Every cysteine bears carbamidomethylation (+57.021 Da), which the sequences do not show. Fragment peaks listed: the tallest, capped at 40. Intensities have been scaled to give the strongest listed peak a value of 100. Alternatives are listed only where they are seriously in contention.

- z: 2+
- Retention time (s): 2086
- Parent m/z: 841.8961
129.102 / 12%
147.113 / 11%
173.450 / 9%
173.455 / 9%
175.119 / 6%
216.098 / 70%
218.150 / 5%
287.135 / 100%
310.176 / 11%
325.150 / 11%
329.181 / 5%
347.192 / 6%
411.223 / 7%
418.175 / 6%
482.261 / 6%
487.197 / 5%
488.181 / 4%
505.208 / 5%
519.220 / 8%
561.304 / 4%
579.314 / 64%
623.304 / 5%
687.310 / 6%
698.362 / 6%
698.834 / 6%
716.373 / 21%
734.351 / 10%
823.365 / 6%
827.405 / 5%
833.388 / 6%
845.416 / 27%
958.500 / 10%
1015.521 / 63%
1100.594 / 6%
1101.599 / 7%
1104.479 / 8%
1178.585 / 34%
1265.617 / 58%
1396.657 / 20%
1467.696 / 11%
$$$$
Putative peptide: TNAMSYGIEHPATYK (prob. 0.99)
PTMs: none | Elemental formula: C74H111N19O24S | Bonds covered: 13 of 14 | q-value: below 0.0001 | Measured neutral mass: 1681.778 Da
Annotation:
ion	m/z
b3+	287.135
b2+	216.098
y5+	579.314
y9+	1015.521
y11+	1265.617
y10+	1178.585
y7+	845.416
y6+	716.373
y12+	1396.657
y1-H2O+	129.102
y2+	310.176
y13+	1467.696
y1+	147.113
y13++	734.351
y8+	958.500
b10+	1104.479
y3+	411.223
y6-H2O+	698.362
y12++	698.834
b4+	418.175
b13++	687.310
parent-NH3++	833.388
y4+	482.261
b5+	505.208
b5-H2O+	487.197
y7-H2O+	827.405
y5-H2O+	561.304
b5-NH3+	488.181

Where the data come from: The study covers Sulfurospirillum multivorans and Sulfurospirillum cavolei NBRC 109482. Protease used: trypsin. These are HCD spectra acquired on Orbitrap Fusion.